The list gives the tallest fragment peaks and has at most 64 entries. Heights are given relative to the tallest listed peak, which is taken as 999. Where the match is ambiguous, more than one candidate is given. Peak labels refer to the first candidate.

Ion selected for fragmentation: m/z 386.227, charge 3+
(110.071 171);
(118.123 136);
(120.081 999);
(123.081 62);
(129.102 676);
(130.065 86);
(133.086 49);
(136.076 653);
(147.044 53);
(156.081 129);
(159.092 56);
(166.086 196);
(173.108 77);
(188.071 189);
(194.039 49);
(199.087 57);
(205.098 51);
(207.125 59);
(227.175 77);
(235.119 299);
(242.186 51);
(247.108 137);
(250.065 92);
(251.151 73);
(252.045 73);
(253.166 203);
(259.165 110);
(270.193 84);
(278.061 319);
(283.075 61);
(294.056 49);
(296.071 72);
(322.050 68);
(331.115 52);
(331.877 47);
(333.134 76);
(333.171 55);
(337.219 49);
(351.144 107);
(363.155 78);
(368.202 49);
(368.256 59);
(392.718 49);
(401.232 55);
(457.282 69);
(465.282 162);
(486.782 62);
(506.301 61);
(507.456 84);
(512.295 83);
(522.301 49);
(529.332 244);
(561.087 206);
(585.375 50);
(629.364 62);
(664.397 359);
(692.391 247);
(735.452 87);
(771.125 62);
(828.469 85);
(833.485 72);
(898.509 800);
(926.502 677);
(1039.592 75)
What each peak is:
y_4	465.282
y_8++	522.301
b_2	270.193
b_3	401.232
b_4	529.332
b_5	692.391
b_7	926.502
b_8	1039.592
b_2-NH3	253.166
b_4-NH3	512.295
a_5	664.397
a_7	898.509
immonium H	110.071
immonium Y	136.076
Candidates:
1. LRMKYPHLV (secure)
PTMs: none
Molecular formula: C54H89N15O11S
Monoisotopic mass: 1155.6587 Da
Bond coverage: 7 of 8
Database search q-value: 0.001
From protein: Dipeptidyl peptidase 2 (DPP7, Q9UHL4)
Protein positions: 171-179
Neutral mass: 1155.659 Da
Order not fixed by the main ion series: P6-H7

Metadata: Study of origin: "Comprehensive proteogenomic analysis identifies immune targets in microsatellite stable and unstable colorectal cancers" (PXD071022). Sample: Homo sapiens. Sample conditions: material: primary tumor tissue (colon); clinical group: colorectal adenocarcinoma; extract: HLA class I peptides (W6/32 immunoprecipitation). Peptides analyzed as is, no protease digest. Spectra from Orbitrap Ascend.